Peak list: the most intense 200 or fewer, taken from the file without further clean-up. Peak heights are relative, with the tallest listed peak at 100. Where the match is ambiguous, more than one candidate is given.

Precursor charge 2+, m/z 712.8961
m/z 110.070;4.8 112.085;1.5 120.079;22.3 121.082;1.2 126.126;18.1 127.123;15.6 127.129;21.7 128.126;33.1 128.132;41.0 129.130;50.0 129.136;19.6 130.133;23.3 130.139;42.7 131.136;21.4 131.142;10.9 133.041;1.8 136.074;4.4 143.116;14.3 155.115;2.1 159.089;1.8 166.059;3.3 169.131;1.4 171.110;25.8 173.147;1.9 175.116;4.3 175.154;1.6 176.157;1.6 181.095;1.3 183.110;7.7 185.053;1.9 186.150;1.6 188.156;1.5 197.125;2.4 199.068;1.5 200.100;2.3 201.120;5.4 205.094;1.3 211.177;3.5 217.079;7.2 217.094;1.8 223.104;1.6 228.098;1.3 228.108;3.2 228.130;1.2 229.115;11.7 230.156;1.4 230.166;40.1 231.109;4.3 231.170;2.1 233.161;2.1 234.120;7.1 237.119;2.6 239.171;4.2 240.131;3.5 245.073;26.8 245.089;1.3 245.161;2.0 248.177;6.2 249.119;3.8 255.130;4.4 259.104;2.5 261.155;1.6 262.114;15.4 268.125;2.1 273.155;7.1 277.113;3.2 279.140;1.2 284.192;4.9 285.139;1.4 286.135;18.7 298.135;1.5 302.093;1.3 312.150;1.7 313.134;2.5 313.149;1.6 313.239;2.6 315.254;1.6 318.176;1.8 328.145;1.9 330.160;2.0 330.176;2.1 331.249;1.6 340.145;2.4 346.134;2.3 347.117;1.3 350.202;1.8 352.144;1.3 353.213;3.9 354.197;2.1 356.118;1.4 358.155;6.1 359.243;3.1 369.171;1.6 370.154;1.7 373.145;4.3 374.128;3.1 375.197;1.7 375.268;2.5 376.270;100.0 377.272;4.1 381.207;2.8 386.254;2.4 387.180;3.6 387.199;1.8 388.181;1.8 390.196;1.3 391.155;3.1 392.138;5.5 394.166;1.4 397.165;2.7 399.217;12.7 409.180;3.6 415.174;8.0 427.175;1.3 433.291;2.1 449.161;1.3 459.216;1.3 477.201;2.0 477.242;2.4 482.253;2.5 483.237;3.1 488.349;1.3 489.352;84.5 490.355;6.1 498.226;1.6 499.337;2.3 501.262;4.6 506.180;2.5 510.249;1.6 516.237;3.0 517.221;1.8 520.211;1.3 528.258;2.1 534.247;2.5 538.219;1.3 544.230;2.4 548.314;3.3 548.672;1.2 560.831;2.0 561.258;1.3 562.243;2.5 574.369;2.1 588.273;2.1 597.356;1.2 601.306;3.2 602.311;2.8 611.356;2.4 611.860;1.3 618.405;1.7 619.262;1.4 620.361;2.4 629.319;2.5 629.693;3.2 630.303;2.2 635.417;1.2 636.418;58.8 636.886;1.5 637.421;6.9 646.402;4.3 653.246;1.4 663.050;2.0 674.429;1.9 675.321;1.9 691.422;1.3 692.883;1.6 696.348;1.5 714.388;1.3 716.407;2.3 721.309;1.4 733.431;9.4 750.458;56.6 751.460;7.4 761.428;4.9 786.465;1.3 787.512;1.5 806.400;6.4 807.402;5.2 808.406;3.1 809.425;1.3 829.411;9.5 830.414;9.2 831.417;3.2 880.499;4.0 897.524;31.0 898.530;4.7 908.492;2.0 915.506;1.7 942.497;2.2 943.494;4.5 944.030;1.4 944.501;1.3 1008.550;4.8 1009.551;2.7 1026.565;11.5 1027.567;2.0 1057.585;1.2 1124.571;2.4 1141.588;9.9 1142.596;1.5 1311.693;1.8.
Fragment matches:
  376.270 y1
  489.352 y2
  636.418 y3
  750.458 y4
  897.524 y5
  1026.565 y6
  1141.588 y7
  1311.693 y9
  171.110 b2
  284.192 b3
  399.217 b4
  528.258 b5
  675.321 b6
  359.243 y1-NH3
  618.405 y3-H2O
  733.431 y4-NH3
  880.499 y5-NH3
  1008.550 y6-H2O
  1124.571 y7-NH3
  381.207 b4-H2O
  510.249 b5-H2O
  143.116 a2
  201.120 int. LD-CO
  217.079 int. DE-CO
  229.115 int. LD
  233.161 int. FI-CO
  234.120 int. FN-CO
  245.073 int. DE
  249.119 int. EF-CO
  259.104 int. EF-H2O
  261.155 int. FI
  262.114 int. FN
  277.113 int. EF
  286.135 int. GLD
  340.145 int. LDE-H2O
  358.155 int. LDE
  373.145 int. EFN-H2O
  374.128 int. DEF-H2O
  375.197 int. NFI
  391.155 int. EFN
  392.138 int. DEF
  409.180 int. FNF
  415.174 int. GLDE
  506.180 int. DEFN
  538.219 int. EFNF
  120.079 immonium F
  230.166 whole tag
  126.126 tag reporter
  127.123 tag reporter
  127.129 tag reporter
  128.126 tag reporter
  128.132 tag reporter
  129.130 tag reporter
  129.136 tag reporter
  130.133 tag reporter
  130.139 tag reporter
  131.136 tag reporter
  131.142 tag reporter
  121.082 immonium F isotope
  231.170 whole tag isotope
  377.272 y1 isotope
  490.355 y2 isotope
  637.421 y3 isotope
  751.460 y4 isotope
  898.530 y5 isotope
  1009.551 y6-H2O isotope
  1027.567 y6 isotope
  1142.596 y7 isotope
Putative IDs:
* LGLDEFNFIK[+229.1629] (99%)
Elemental formula: C65[13C]4H106N13[15N]O18
Calculated mass: 1423.7914 Da
Intensity explained: 76%
Backbone bonds with an ion: 9 of 9
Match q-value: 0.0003
Observed mass: 1423.778 Da
Order not fixed by the main ion series: none

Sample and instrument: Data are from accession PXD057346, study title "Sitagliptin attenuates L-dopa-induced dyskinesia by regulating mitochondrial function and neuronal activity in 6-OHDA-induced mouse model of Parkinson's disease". Taxon: Mus musculus. Sample conditions: run type: fraction series; material: striatum; mixed conditions: vehicle + L-dopa and sitagliptin + L-dopa; fraction: fraction 03. The proteins were cleaved with trypsin. Instrument = Orbitrap Exploris 240; fragmentation = HCD.